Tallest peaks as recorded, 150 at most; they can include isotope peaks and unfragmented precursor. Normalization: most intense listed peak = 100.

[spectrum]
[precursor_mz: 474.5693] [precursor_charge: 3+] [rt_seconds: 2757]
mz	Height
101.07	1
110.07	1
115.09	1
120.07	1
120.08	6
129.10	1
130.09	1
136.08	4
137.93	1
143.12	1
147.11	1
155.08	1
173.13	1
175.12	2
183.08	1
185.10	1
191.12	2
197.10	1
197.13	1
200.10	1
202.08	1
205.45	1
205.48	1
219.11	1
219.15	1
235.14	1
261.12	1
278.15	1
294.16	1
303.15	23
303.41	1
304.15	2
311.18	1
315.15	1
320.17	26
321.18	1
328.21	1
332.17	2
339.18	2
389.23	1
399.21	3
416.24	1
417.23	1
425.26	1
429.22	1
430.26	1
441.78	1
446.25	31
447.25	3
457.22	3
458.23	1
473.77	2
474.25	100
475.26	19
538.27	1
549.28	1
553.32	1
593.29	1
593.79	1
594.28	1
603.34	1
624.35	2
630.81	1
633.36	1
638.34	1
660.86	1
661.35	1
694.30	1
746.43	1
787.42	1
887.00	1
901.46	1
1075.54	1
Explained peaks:
ion	m/z
y1+ +R	175.12
y3+ +HL	425.26
y4+ +Q	553.32
y5+ +A	624.35
y6+ +Y	787.42
y7+ +N	901.46
y9+ +SS	1075.54
y9++	538.27
b2+ +FA	219.11
y10-H2O++	593.29
a2+	191.12
immonium Q	101.07
immonium H	110.07
immonium F	120.08
immonium Y	136.08
y10-H2O++ 13C	593.79
Leading candidate: FAQSSNYAQHLR, probability 0.99
PTMs: none
Chemical formula: C62H92N20O19
Calculated monoisotopic mass: 1420.6848 Da
Precursor mass error: +0.9 ppm
Intensity explained: 9%
Bond coverage: 8 of 11
Species: Homo sapiens
Observed mass: 1420.686 Da
Order taken from the database: F1-A2, H10-L11

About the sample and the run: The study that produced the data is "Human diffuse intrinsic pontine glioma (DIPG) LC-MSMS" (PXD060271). Species of origin: Homo sapiens. Conditions of this sample: material: cells; extract: anti-Flag immunoprecipitation. Digested with trypsin. Instrument and fragmentation method: Q Exactive HF, HCD.